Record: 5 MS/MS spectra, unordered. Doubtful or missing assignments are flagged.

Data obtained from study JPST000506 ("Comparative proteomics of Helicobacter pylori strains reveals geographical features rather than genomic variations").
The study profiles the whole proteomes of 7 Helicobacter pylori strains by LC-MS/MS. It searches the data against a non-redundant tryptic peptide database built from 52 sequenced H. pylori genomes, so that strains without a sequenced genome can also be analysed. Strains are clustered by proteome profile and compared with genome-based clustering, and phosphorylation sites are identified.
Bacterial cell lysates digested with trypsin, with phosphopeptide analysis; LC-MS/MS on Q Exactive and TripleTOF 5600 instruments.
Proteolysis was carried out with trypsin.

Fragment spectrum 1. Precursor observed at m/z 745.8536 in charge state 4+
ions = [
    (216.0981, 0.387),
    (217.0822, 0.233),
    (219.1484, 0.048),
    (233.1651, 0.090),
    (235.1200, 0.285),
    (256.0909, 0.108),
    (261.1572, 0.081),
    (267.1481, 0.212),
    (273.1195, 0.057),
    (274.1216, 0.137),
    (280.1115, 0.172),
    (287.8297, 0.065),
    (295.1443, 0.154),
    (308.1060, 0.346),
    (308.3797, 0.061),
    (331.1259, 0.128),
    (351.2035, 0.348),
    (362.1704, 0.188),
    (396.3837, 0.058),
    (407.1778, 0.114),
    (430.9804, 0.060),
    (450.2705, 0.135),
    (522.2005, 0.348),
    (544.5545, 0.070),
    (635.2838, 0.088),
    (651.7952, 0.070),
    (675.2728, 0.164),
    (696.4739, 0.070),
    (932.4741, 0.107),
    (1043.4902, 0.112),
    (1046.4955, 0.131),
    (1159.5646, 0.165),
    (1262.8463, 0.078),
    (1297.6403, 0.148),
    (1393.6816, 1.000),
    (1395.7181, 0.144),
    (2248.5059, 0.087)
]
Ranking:
- DTGGSQFFLC[Carbamidomethyl]FVDLPHLDGEH[Carbamidomethyl]TVFGK, unlikely, 25%
- DTGGSQFFLC[Carbamidomethyl]FVDLPHLDGE[Carbamidomethyl]HTVFGK, unlikely, 5%
- DTGGSQFFLC[Carbamidomethyl]FVDLPHLD[Carbamidomethyl]GEHTVFGK, unlikely, 5%
- none of these, likely, 65%
The peaks do not settle the modification site.
Fragment annotation (first sequence): 216.0981 = internal TGG | 217.0822 = b2 | 256.0909 = b3-H2O | 273.1195 = internal GSQ | 331.1259 = b4 | 351.2035 = y3 | 362.1704 = internal FVD | 407.1778 = internal C[Carbamidomethyl]FV | 450.2705 = y4 | 522.2005 = internal C[Carbamidomethyl]FVD | 675.2728 = b7-H2O | 1046.4955 = y9 | 1159.5646 = y10 | 1393.6816 = y12

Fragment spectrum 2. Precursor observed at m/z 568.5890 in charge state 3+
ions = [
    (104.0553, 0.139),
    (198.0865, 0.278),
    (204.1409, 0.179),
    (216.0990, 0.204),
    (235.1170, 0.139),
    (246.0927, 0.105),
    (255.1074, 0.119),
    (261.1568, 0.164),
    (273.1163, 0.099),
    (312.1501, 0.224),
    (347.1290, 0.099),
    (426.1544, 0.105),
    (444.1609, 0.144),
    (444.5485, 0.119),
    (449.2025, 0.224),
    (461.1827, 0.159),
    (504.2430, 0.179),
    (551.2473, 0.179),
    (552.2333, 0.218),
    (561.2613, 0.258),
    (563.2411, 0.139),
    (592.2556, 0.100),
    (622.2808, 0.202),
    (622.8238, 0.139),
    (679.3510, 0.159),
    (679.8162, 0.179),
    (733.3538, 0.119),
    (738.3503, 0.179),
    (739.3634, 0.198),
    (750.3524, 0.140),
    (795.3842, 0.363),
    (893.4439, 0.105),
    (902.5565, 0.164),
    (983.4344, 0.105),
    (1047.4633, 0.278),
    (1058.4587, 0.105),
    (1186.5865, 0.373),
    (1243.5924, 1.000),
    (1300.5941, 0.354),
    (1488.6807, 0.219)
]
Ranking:
- GSAMNPVDHPHGGGEGK[Carbamidomethyl], unlikely, 30%
- none of these, likely, 70%
Fragment annotation: 104.0553 = imm M | 198.0865 = b3-H2O | 216.0990 = b3 | 246.0927 = internal MN | 261.1568 = y2 | 444.1609 = b5-NH3 | 461.1827 = b5 | 504.2430 = y5 | 561.2613 = y6 | 592.2556 = b12-NH3^2 | 795.3842 = y8 | 1047.4633 = y10 | 1243.5924 = y12 | 1488.6807 = y14

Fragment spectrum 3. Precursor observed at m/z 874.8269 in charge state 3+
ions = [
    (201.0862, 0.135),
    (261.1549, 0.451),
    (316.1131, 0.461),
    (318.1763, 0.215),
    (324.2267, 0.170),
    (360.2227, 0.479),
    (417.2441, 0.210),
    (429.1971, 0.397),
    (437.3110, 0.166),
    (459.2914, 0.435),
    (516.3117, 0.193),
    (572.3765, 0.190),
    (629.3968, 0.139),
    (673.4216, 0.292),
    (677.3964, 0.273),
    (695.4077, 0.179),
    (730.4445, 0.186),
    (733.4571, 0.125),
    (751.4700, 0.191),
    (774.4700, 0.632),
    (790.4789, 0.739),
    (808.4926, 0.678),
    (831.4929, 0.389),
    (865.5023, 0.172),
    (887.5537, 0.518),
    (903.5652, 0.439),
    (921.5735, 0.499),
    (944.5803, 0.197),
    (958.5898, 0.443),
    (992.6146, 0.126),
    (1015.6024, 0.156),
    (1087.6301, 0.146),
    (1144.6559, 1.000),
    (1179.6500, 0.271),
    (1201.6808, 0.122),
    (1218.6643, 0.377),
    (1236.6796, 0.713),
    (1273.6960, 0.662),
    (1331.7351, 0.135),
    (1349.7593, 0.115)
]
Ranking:
- EGK[Carbamidomethyl]PLLIIAEDIEGEALTTLVVNK, possible, 40%
- E[Carbamidomethyl]GKPLLIIAEDIEGEALTTLVVNK, unlikely, 30%
- none of these, unlikely, 30%
The peaks do not settle the modification site.
Fragment annotation (first sequence): 201.0862 = internal AE | 261.1549 = y2 | 316.1131 = internal AED | 324.2267 = internal PLL | 360.2227 = y3 | 429.1971 = internal IAED | 437.3110 = internal PLLI | 459.2914 = y4 | 572.3765 = y5 | 673.4216 = y6 | 677.3964 = b6-H2O | 695.4077 = b6 | 774.4700 = y7 | 790.4789 = b7-H2O | 808.4926 = b7 | 887.5537 = y8 | 903.5652 = b8-H2O | 921.5735 = b8 | 958.5898 = y9 | 992.6146 = b9 | 1087.6301 = y10 | 1144.6559 = y11 | 1218.6643 = b11-H2O | 1236.6796 = b11 | 1273.6960 = y12 | 1349.7593 = b12

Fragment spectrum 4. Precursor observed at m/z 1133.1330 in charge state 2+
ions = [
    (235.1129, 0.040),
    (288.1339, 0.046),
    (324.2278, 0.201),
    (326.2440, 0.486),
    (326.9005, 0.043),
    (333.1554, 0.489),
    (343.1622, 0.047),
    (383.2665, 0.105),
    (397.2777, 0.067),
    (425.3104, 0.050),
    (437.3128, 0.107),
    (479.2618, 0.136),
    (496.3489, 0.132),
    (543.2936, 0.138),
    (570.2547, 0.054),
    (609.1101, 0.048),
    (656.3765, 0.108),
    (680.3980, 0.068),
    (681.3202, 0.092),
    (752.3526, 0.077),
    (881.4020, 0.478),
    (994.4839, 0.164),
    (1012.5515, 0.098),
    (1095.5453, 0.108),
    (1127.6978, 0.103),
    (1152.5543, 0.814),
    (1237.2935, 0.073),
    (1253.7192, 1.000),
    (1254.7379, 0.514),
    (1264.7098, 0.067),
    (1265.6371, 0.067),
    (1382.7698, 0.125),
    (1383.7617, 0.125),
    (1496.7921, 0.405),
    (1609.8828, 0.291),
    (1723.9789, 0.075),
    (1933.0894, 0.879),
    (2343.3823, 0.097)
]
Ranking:
- [Carbamidomethyl]-FQPILLNEPSINEALQILR, unlikely, 30%
- none of these, likely, 70%
Fragment annotation: 324.2278 = internal PIL | 333.1554 = b2 | 437.3128 = internal PILL | 543.2936 = b4 | 656.3765 = b5 | 680.3980 = internal PILLNE | 1012.5515 = b8 | 1253.7192 = y11 | 1382.7698 = y12 | 1383.7617 = y12+i | 1496.7921 = y13 | 1609.8828 = y14 | 1933.0894 = y17

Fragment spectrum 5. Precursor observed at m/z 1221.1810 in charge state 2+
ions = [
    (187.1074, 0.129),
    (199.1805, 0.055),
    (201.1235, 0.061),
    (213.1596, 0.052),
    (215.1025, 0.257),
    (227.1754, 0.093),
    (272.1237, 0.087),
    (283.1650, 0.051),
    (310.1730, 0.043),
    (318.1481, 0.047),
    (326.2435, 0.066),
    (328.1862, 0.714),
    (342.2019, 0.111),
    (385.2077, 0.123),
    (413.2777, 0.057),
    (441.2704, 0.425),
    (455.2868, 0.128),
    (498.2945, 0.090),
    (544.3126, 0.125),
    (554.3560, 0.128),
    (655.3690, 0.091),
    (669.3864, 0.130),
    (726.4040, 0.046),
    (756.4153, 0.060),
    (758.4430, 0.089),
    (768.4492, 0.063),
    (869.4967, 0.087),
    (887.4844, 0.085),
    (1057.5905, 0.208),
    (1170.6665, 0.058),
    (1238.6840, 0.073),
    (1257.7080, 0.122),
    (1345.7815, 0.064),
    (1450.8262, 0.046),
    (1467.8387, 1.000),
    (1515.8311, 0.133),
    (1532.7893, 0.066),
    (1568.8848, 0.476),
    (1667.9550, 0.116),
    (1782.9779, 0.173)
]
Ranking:
- DVLLLDVTPLSLGIETLGGVM[Carbamidomethyl]TK, unlikely, 20%
- DVLLLDVTPLSLGIE[Carbamidomethyl]TLGGVMTK, unlikely, 10%
- none of these, likely, 70%
The peaks do not settle the modification site.
Fragment annotation (first sequence): 187.1074 = a2 | 215.1025 = b2 | 310.1730 = b3-H2O | 326.2435 = internal VLL | 328.1862 = b3 | 342.2019 = internal LLD | 413.2777 = a4 | 441.2704 = b4 | 455.2868 = internal LLLD | 554.3560 = b5 | 669.3864 = b6 | 768.4492 = b7 | 869.4967 = b8 | 1057.5905 = y20^2